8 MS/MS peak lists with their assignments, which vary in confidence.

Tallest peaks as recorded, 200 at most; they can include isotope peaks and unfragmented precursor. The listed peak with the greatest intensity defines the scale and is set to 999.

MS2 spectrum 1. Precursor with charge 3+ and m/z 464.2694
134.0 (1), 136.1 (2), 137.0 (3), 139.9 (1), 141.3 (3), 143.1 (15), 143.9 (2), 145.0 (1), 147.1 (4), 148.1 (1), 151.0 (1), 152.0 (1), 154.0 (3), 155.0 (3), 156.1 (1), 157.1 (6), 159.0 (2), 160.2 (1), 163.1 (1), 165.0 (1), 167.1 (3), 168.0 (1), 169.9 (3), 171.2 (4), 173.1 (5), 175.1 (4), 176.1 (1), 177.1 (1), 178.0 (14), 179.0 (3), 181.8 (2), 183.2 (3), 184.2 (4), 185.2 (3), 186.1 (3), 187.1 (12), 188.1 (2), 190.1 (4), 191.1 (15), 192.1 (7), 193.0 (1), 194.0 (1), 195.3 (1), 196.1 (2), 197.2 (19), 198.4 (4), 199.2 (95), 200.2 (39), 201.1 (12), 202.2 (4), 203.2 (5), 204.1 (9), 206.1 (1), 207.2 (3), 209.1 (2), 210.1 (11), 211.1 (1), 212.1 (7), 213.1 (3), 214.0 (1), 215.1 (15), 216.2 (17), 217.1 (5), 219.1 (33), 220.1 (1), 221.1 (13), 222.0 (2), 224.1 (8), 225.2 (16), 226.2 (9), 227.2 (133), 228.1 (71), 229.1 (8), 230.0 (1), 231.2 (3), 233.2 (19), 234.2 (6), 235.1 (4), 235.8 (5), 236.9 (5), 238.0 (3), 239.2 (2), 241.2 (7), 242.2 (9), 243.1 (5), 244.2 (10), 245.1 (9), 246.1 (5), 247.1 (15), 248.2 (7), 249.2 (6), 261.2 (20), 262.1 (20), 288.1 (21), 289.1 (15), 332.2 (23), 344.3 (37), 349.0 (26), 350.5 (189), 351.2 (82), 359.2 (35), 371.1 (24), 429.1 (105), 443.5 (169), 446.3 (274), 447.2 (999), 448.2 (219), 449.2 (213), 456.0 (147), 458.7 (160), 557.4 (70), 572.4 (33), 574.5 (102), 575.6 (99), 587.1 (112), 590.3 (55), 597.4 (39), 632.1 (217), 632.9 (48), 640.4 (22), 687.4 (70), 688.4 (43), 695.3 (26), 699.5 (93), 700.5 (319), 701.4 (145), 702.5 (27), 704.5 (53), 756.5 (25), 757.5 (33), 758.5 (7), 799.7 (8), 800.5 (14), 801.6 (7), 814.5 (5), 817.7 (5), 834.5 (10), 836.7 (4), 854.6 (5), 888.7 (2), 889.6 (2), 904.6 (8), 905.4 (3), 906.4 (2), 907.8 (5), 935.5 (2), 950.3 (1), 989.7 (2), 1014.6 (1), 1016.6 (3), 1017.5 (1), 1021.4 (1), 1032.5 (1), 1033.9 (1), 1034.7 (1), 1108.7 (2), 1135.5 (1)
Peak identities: 359.2 [y3+]; 574.5 [y5+]; 687.4 [y6+]; 632.1 [y11++]; 704.5 [b6+]; 458.7 [precursor-H2O+++]
Peptide candidates:
1. KLSDIFLSKPS(+27.99)K (75%)
2. KLSDIFLSKPSK(+27.99) (5%)
3. KLSDIFLS(+27.99)KPSK (5%)
Taxon: Saccharomyces cerevisiae
Precursor neutral mass: 1389.786 Da

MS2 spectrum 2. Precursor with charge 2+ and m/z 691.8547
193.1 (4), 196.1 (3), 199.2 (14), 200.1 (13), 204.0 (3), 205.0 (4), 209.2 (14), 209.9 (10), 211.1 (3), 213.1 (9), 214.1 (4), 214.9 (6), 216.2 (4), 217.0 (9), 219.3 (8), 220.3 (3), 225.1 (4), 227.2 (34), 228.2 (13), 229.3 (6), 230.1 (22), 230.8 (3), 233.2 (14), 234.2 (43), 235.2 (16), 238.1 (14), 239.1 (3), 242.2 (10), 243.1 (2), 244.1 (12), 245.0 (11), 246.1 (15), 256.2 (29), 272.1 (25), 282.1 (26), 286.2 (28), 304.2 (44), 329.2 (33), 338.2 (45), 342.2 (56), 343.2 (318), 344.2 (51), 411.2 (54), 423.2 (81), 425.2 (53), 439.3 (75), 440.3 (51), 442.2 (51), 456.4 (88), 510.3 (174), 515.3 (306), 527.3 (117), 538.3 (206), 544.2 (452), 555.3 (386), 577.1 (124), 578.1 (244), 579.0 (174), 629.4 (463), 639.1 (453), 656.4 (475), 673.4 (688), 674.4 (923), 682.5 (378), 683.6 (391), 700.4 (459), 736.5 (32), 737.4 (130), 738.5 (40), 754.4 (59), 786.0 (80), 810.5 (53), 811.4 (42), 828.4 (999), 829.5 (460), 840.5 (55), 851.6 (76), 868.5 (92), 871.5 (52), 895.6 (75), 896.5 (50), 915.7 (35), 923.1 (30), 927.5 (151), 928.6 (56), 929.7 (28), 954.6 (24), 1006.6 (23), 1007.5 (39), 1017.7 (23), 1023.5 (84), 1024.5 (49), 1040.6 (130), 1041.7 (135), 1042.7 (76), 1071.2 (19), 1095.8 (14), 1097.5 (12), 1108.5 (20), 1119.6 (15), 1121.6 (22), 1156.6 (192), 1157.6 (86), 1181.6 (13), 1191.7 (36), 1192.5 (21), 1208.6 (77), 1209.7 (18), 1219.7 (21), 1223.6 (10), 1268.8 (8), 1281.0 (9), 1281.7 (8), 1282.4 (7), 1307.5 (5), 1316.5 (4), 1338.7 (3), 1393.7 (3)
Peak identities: 343.2 [y3+]; 515.3 [y4+]; 629.4 [y5+]; 700.4 [y6+]; 828.4 [y7+]; 927.5 [y8+]; 1041.7 [y9+]; 1156.6 [y10+]; 227.2 [b2+]; 342.2 [b3+]; 456.4 [b4+]; 555.3 [b5+]; 754.4 [b7+]; 868.5 [b8+]; 1040.6 [b9+]; 1208.6 [b11+]; 810.5 [y7-H2O+]; 439.3 [b4-NH3+]; 538.3 [b5-NH3+]; 736.5 [b7-H2O+]; 737.4 [b7-NH3+]; 851.6 [b8-NH3+]; 1191.7 [b11-NH3+]; 527.3 [a5+]; 840.5 [a8+]; 1023.5 [b9-NH3+ or y9-H2O+]; 682.5 [precursor-H2O++]; 738.5 [b7-NH3+ M+1]; 829.5 [y7+ M+1]; 928.6 [y8+ M+1]; 1042.7 [y9+ M+1]; 1157.6 [y10+ M+1]; 1192.5 [b11-NH3+ M+1]; 1209.7 [b11+ M+1]
Peptide candidates:
1. LLDNVQAND(+57.02)PAR (90%)
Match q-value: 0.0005
Taxon: Saccharomyces cerevisiae
Precursor neutral mass: 1381.695 Da

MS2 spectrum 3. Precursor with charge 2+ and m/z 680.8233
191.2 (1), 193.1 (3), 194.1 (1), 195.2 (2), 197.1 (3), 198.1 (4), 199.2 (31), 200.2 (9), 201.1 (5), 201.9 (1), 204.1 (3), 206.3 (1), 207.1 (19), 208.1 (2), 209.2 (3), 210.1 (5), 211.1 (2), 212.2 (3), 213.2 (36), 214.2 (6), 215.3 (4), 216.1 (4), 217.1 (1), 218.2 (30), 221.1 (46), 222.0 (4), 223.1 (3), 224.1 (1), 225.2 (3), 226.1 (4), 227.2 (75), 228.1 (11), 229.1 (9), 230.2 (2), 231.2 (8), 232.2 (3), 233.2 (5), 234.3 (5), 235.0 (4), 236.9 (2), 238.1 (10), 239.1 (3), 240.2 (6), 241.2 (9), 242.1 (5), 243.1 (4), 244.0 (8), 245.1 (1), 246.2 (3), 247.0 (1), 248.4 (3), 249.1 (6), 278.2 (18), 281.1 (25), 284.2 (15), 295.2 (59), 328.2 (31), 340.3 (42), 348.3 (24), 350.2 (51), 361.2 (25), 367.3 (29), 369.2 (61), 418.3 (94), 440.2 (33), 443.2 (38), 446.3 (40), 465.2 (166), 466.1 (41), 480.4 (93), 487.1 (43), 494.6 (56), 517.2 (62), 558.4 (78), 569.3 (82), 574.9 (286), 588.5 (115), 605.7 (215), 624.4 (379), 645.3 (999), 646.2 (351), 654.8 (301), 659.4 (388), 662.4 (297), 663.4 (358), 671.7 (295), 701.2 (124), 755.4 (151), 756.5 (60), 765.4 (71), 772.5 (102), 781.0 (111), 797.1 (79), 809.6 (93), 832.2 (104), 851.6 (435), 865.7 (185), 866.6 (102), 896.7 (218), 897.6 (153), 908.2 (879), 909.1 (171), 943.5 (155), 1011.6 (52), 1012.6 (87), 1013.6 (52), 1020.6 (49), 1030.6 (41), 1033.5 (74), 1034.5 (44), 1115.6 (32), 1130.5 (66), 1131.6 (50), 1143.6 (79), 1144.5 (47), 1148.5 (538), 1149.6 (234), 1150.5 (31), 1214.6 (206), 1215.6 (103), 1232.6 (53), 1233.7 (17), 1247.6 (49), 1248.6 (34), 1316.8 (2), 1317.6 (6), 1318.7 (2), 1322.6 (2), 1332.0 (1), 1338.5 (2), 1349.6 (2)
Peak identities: 218.2 [y2+]; 418.3 [y4+]; 569.3 [y5+]; 755.4 [y6+]; 1033.5 [y8+]; 1148.5 [y9+]; 574.9 [y9++]; 1247.6 [y10+]; 624.4 [y10++]; 213.2 [b2+]; 328.2 [b3+]; 443.2 [b4+]; 943.5 [b7+]; 1030.6 [b8+]; 1143.6 [b9+]; 1214.6 [b10+]; 1130.5 [y9-H2O+]; 1012.6 [b8-H2O+]; 1115.6 [a9+]; 671.7 [precursor-H2O++]; 756.5 [y6+ M+1]; 1013.6 [b8-H2O+ M+1]; 1034.5 [y8+ M+1]; 1144.5 [b9+ M+1]; 1149.6 [y9+ M+1]; 1215.6 [b10+ M+1]; 1248.6 [y10+ M+1]
Peptide candidates:
1. IVDDYWESLAK, carrying a sodium ion in place of a proton (+21.982 Da) at an undetermined site (90%)
Taxon: Saccharomyces cerevisiae
Precursor neutral mass: 1359.632 Da

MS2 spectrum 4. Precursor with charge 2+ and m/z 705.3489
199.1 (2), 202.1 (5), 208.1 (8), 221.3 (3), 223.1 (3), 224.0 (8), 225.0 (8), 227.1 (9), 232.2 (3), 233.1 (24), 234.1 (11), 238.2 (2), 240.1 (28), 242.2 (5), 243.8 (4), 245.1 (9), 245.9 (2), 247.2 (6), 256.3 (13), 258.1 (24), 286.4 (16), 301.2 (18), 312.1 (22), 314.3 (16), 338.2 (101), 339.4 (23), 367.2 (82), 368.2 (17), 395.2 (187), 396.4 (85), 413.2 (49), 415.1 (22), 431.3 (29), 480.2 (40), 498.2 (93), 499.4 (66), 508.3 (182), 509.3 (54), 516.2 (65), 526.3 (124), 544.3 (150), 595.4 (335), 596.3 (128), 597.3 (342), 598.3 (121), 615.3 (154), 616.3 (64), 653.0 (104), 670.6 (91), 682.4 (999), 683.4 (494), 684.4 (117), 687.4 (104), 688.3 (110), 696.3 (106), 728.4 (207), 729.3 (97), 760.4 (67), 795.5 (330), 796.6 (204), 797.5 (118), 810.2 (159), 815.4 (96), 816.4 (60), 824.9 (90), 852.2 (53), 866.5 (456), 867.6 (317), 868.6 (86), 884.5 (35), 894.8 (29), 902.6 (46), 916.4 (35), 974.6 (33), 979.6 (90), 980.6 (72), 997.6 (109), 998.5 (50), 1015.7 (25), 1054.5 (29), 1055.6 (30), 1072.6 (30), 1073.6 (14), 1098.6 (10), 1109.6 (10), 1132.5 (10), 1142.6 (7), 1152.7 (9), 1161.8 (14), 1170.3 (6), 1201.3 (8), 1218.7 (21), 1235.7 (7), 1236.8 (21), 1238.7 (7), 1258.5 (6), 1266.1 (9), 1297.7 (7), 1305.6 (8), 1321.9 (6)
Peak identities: 338.2 [y2+]; 395.2 [y3+]; 508.3 [y4+]; 595.4 [y5+]; 682.4 [y6+]; 795.5 [y7+]; 866.5 [y8+]; 979.6 [y9+]; 431.3 [b4+]; 544.3 [b5+]; 615.3 [b6+]; 728.4 [b7+]; 815.4 [b8+]; 902.6 [b9+]; 1015.7 [b10+]; 1072.6 [b11+]; 413.2 [b4-H2O+]; 526.3 [b5-H2O+]; 597.3 [b6-H2O+]; 884.5 [b9-H2O+]; 997.6 [b10-H2O+]; 1054.5 [b11-H2O+]; 516.2 [a5+]; 696.3 [precursor-H2O++]; 509.3 [y4+ M+1]; 596.3 [y5+ M+1]; 598.3 [b6-H2O+ M+1]; 616.3 [b6+ M+1]; 683.4 [y6+ M+1]; 729.3 [b7+ M+1]; 796.6 [y7+ M+1]; 816.4 [b8+ M+1]; 867.6 [y8+ M+1]; 980.6 [y9+ M+1]; 1073.6 [b11+ M+1]
Peptide candidates:
1. (+27.99)-EGSEIAISSLGYR (50%)
2. EGS(+27.99)EIAISSLGYR (35%)
3. none of these (15%)
Taxon: Saccharomyces cerevisiae
Precursor neutral mass: 1408.683 Da

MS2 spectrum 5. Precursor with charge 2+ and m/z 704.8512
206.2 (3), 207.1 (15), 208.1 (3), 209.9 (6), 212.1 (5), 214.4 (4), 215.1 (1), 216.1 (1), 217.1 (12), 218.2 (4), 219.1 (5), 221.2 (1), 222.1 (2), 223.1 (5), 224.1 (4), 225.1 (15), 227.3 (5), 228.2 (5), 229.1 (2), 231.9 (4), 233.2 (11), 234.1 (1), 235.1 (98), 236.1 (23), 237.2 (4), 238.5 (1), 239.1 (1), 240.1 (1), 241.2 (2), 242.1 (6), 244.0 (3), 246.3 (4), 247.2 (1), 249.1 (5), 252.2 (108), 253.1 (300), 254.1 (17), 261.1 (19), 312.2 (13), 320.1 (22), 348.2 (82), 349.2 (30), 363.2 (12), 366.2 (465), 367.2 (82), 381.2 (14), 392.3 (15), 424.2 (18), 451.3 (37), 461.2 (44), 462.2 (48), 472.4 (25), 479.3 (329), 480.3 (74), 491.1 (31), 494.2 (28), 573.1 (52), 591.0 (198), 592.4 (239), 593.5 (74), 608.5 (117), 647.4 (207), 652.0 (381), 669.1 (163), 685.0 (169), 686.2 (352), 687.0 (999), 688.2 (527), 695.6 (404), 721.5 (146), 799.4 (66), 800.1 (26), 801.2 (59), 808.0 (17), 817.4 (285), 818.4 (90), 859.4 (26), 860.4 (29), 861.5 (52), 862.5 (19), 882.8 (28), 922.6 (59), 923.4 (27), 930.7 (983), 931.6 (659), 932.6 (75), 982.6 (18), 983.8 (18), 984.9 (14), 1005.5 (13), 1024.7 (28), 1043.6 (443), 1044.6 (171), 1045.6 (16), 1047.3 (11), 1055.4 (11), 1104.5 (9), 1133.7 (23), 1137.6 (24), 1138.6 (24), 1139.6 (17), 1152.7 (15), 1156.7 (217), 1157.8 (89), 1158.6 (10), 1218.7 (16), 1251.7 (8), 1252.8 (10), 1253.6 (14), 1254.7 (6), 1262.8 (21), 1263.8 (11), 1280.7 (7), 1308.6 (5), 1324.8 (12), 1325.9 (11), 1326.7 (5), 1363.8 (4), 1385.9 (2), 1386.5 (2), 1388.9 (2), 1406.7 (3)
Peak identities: 462.2 [y3+]; 817.4 [y6+]; 930.7 [y7+]; 1043.6 [y8+]; 1156.7 [y9+]; 647.4 [y10++]; 253.1 [b2+]; 366.2 [b3+]; 479.3 [b4+]; 592.4 [b5+]; 721.5 [b6+]; 1133.7 [b9+]; 1262.8 [b10+]; 799.4 [y6-H2O+]; 1138.6 [y9-H2O+]; 235.1 [b2-H2O+]; 348.2 [b3-H2O+]; 461.2 [b4-H2O+]; 451.3 [a4+]; 695.6 [precursor-H2O++]; 367.2 [b3+ M+1]; 480.3 [b4+ M+1]; 593.5 [b5+ M+1]; 931.6 [y7+ M+1]; 1044.6 [y8+ M+1]; 1157.8 [y9+ M+1]; 1263.8 [b10+ M+1]
Peptide candidates:
1. DHLIIEPEE(+57.02)EK (45%)
2. DHLIIEPE(+57.02)EEK (20%)
3. DHLIIEPEEE(+57.02)K (10%)
4. none of these (25%)
Precursor neutral mass: 1407.688 Da

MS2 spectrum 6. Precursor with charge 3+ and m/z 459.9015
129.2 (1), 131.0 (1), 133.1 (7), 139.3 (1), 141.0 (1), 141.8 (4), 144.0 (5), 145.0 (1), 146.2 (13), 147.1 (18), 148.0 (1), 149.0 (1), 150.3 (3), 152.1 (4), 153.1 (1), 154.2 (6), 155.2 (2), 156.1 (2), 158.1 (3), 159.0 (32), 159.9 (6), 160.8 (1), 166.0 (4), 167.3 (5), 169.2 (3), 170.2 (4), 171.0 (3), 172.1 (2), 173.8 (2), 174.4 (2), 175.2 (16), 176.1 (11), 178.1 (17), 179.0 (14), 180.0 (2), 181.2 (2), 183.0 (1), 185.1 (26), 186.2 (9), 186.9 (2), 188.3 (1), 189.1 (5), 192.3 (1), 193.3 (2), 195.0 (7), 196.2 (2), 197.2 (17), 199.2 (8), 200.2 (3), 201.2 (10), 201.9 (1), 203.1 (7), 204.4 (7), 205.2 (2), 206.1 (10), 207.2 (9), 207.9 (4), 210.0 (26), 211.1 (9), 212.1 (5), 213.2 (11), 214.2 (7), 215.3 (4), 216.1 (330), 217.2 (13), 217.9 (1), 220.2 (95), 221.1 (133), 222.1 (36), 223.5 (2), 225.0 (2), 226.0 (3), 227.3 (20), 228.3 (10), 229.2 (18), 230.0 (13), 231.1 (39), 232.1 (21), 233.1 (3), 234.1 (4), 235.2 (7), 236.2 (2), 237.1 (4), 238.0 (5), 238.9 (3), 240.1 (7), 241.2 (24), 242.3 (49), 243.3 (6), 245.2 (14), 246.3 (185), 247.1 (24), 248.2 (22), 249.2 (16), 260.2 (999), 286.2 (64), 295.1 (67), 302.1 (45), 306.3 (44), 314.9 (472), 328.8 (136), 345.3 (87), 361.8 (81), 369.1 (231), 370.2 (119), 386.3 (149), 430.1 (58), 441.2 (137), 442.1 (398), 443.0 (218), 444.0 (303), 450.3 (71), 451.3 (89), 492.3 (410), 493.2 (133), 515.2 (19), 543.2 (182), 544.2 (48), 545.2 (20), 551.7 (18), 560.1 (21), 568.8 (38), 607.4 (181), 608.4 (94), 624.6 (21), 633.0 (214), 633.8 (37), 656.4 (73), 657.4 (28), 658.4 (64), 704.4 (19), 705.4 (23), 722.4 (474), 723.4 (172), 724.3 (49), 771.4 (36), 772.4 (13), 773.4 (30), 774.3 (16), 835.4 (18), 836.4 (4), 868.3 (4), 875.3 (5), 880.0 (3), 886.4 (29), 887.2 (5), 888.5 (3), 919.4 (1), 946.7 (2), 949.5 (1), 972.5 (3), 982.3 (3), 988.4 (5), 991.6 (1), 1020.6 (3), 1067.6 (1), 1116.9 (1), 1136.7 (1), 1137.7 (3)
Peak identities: 492.3 [y4+]; 607.4 [y5+]; 722.4 [y6+]; 361.8 [y6++]; 568.8 [y9++]; 633.0 [y10++]; 242.3 [b2+]; 543.2 [b4+]; 656.4 [b5+]; 328.8 [b5++]; 771.4 [b6+]; 386.3 [b6++]; 886.4 [b7+]; 444.0 [b7++]; 231.1 [y2-NH3+]; 493.2 [y4+ M+1]; 544.2 [b4+ M+1]; 608.4 [y5+ M+1]; 657.4 [b5+ M+1]; 723.4 [y6+ M+1]; 772.4 [b6+ M+1]; 887.2 [b7+ M+1]
Peptide candidates:
1. IKDE(+57.02)IDDPFTK (40%)
2. IKD(+57.02)EIDDPFTK (35%)
3. none of these (25%)
Precursor neutral mass: 1376.683 Da

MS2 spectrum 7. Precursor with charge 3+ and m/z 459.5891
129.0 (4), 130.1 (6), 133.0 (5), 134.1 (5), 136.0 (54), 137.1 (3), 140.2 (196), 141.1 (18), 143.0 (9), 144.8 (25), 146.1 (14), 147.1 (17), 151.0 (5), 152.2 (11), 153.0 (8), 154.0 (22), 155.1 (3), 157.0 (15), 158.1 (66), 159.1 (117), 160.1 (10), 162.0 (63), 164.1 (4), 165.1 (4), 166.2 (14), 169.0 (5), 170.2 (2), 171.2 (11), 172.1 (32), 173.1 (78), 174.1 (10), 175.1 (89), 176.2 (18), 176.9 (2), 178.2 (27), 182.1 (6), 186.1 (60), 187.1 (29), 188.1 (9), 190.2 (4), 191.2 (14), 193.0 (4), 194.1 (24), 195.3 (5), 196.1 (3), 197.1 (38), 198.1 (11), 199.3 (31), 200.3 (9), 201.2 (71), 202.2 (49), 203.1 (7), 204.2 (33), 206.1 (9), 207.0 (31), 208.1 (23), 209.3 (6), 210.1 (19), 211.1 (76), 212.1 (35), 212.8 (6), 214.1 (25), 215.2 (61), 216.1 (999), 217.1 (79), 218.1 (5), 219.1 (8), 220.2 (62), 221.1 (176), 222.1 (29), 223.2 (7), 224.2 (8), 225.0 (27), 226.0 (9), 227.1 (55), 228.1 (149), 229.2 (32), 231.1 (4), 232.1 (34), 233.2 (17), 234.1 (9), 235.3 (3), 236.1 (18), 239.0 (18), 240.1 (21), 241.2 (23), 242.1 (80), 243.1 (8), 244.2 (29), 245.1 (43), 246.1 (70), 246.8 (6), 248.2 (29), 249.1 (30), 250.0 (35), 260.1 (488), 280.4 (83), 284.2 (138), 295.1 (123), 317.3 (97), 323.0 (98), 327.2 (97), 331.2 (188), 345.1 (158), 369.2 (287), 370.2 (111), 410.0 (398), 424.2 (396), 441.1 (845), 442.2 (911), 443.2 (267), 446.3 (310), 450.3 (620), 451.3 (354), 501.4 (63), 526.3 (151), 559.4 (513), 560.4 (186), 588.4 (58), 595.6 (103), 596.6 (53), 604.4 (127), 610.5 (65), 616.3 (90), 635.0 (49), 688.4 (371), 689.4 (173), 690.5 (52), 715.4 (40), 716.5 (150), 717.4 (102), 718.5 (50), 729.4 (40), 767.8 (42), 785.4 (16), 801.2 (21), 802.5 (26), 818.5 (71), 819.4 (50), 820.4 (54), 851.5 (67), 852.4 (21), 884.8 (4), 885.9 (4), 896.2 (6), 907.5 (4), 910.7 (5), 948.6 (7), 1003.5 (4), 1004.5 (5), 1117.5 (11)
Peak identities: 260.1 [y2+]; 446.3 [y3+]; 559.4 [y4+]; 280.4 [y4++]; 688.4 [y5+]; 851.5 [y6+]; 526.3 [b4+]; 818.5 [b6+]; 410.0 [b6++]; 345.1 [b5++ or y5++]; 136.0 [immonium Y]; 560.4 [y4+ M+1]; 852.4 [y6+ M+1]
Peptide candidates:
1. LRQQYEIE(+57.02)LK (70%)
2. none of these (30%)
Precursor neutral mass: 1375.745 Da

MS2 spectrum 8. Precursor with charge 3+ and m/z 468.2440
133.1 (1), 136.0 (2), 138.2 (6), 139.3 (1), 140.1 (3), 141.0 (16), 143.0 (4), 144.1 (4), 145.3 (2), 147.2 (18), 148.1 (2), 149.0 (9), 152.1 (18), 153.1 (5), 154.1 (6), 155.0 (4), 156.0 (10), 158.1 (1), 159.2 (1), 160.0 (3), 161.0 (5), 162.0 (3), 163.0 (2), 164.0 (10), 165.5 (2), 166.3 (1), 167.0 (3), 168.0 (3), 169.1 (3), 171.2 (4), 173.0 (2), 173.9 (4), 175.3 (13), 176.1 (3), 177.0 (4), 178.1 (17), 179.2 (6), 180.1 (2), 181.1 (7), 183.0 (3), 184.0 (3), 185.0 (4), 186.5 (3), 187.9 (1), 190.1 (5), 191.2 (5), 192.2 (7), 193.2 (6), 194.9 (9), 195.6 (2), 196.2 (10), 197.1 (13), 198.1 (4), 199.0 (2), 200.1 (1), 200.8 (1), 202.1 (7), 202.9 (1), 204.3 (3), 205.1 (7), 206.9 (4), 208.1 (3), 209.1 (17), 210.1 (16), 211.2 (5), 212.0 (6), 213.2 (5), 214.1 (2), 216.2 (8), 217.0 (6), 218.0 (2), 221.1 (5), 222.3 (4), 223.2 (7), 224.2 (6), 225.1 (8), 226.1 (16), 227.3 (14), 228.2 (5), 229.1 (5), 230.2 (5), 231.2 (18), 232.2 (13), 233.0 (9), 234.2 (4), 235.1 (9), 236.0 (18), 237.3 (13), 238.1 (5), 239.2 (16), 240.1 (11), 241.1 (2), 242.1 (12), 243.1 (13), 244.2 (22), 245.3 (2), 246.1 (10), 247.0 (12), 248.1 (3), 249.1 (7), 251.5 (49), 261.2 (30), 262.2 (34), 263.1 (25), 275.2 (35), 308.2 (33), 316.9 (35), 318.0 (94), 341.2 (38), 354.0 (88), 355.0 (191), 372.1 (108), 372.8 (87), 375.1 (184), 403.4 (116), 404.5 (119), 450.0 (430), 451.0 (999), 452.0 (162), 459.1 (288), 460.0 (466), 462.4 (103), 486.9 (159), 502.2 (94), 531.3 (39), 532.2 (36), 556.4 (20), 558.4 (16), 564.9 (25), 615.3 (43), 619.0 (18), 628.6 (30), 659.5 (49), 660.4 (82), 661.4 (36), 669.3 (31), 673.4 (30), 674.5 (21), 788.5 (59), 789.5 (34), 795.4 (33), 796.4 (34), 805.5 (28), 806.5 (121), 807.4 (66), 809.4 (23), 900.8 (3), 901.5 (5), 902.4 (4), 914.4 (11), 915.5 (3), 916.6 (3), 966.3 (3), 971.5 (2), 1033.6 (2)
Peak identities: 403.4 [y3+]; 660.4 [y5+]; 788.5 [y6+]; 451.0 [y7++]; 502.2 [b4+]; 615.3 [b5+]; 308.2 [b5++]; 372.1 [b6++]; 462.4 [precursor-H2O+++]; 661.4 [y5+ M+1]; 789.5 [y6+ M+1]
Peptide candidates:
1. HHVQIQQQ(+0.98)QQK (25%)
2. HHVQIQQ(+0.98)QQQK (25%)
3. HHVQIQQQQQ(+0.98)K (20%)
4. HHVQIQQQQ(+0.98)QK (15%)
5. none of these (15%)
Taxon: Saccharomyces cerevisiae
Precursor neutral mass: 1401.710 Da

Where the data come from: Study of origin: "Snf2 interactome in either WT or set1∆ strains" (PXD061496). The specimen is from Saccharomyces cerevisiae. Proteins were subjected to digestion with trypsin. Which instrument? Orbitrap Fusion. Fragment tolerance: 0.5 m/z.